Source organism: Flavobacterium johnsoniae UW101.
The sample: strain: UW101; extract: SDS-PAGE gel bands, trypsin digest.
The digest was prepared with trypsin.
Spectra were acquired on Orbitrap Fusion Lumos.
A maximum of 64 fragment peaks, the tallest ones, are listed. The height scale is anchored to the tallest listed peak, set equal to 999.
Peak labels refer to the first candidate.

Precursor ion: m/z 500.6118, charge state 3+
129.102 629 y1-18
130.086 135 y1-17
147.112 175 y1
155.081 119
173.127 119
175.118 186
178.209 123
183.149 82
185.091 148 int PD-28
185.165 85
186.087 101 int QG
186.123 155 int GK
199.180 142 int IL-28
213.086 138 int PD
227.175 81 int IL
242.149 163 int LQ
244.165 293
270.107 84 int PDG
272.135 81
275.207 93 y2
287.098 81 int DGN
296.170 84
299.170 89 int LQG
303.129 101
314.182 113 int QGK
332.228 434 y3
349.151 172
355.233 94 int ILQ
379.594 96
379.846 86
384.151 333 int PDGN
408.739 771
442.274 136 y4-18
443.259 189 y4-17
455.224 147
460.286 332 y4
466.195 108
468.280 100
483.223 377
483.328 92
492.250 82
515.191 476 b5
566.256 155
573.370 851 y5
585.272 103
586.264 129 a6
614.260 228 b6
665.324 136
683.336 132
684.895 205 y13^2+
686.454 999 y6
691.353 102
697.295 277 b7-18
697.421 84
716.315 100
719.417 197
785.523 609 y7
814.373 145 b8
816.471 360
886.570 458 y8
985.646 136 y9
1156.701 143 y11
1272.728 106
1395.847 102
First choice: MPDGNVTVILQGKK
Certainty: high, 99%
Mods: none
Chemical formula: C65H114N18O20S
Calculated mass: 1498.8177 Da
Mass error: -2.8 ppm
Share of listed intensity explained: 64%
Backbone bonds with an ion: 11 of 13
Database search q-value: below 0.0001
Protein: Lon protease (lon, A5FG89)
Location: 116-129
Precursor neutral mass: 1498.814 Da
Residues whose order the peaks leave open: P2-D3, G4-N5